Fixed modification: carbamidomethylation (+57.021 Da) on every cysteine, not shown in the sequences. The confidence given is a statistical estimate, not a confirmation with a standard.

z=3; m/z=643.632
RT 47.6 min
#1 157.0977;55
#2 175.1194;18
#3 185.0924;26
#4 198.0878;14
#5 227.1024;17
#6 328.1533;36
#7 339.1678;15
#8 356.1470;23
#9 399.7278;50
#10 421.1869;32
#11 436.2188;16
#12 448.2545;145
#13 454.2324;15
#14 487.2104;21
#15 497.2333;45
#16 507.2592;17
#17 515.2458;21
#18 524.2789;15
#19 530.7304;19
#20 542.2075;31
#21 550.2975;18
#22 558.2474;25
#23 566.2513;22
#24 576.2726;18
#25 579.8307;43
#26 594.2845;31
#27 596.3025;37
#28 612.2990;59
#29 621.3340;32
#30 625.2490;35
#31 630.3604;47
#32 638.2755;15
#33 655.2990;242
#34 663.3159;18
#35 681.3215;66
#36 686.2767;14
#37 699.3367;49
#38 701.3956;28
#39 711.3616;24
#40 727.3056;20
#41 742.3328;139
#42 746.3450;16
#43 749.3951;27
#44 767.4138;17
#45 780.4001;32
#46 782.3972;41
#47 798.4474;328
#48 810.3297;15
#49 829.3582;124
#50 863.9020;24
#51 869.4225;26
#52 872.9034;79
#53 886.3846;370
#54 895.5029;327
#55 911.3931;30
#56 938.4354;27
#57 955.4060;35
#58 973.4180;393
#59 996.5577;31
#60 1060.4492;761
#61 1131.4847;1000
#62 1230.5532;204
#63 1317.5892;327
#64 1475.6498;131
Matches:
1) SPPTASASVASSGSSPHMDR [near certain]
Mods: none
Chemical formula: C77H125N25O31S
Monoisotopic mass: 1927.8694 Da
Matched intensity: 73%
Bond coverage: 14 of 19
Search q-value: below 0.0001
Protein: ATPTG10-like domain-containing protein (BN1205_030960, B9PZM9)
Position in protein: 2-21
Residues whose order the peaks leave open: S1-P2, P3-A5, S6-A7, M18-D19
Fragment matches: a2 at 157.0977 | y1 at 175.1194 | b2 at 185.0924 | y5(2+) at 328.1533 | y3 at 421.1869 | b5-H2O at 436.2188 | b5 at 454.2324 | y9(2+) at 487.2104 | int. PTASAS at 515.2458 | y10(2+) at 530.7304 | y4 at 558.2474 | y11(2+) at 566.2513 | b7-H2O at 594.2845 | b7 at 612.2990 | y5-NH3 at 638.2755 | y5 at 655.2990 | b8-H2O at 681.3215 | b8 at 699.3367 | y6 at 742.3328 | y7 at 829.3582 | y18-H2O(2+) at 863.9020 | y18(2+) at 872.9034 | y8 at 886.3846 | y9-H2O at 955.4060 | y9 at 973.4180 | y10 at 1060.4492 | y11 at 1131.4847 | y12 at 1230.5532 | y13 at 1317.5892 | y15 at 1475.6498
Probably co-isolated: GSAATPEEGETPPAGQVAQK [z=3] - y6 at 630.3604 | y7 at 701.3956 | y8 at 798.4474 | y9 at 895.5029

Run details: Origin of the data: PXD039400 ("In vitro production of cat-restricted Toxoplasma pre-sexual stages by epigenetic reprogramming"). The study's record names Homo sapiens and Toxoplasma gondii RH. Conditions of this sample: strain: RH AP2XII-1 mAID / AP2XI-2 mAID; material: infected human foreskin fibroblast cells; genotype: AP2XII-1 and AP2XI-2 conditional double knockdown (auxin-inducible degron); treatment: indole-3-acetic acid (AP2 depletion); time: 48 h; medium: DMEM with 10% fetal bovine serum. Protease for the digest: trypsin. The spectra were recorded on Q Exactive HF.